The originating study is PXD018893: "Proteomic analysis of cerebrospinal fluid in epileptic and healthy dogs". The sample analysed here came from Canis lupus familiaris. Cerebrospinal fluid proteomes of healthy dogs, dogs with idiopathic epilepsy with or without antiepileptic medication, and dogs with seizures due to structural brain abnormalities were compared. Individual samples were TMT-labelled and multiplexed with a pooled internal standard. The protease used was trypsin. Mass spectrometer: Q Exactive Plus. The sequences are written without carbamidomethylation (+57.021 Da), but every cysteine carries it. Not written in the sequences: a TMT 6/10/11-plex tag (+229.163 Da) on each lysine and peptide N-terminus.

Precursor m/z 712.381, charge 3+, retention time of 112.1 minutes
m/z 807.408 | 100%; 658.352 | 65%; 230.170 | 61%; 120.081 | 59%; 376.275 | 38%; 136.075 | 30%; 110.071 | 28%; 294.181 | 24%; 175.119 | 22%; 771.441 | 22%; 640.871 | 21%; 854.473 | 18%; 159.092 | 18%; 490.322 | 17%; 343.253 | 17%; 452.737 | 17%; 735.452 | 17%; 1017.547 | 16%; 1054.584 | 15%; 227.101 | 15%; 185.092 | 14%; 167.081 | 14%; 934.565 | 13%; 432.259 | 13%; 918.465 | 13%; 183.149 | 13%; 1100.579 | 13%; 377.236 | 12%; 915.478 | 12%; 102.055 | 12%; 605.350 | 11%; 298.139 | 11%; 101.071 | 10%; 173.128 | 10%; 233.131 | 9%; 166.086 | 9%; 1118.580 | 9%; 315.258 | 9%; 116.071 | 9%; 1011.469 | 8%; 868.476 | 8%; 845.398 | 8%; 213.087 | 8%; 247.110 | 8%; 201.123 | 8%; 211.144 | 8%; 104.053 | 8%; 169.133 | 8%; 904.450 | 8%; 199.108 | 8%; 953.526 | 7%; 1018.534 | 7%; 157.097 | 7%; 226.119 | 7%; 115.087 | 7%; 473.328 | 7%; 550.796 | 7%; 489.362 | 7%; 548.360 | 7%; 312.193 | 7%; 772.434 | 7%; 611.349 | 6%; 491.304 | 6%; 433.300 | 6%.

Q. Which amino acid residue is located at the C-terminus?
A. Arginine, i.e. R.

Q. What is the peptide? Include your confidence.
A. LFDSDPITVM(ox)IPEAVSR
ID confidence: 99%

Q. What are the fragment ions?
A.
mz,ion
175.12,y_1
432.26,y_4
658.35,y_6
771.44,y_7
918.47,y_8
343.25,b_1
490.32,b_2
605.35,b_3
807.41,b_5
904.45,b_6
1017.55,b_7
1118.58,b_8
854.47,y_8-CH4SO
1054.58,y_10-CH4SO
550.80,y_10-H2O++
1100.58,b_8-H2O
315.26,a_1
173.13,int TV-CO
183.15,int PI-CO
185.09,int DP-CO
199.11,int PE-CO
201.12,int TV
211.14,int PI
213.09,int DP
227.10,int PE
247.11,int VM(ox)
294.18,int PIT-H2O
298.14,int PEA
312.19,int PIT
102.06,imm(E)
104.05,imm(M)
120.08,imm(F)
230.17,cleaved tag

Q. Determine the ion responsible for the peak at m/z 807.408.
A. The peak at m/z 807.408 is the ion b_5, which here means the first 5 residues (LFDSD), charge 1+.

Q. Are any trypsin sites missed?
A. No missed cleavages.

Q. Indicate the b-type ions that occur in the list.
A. b1, b2, b3, b5, b6, b7 and b8.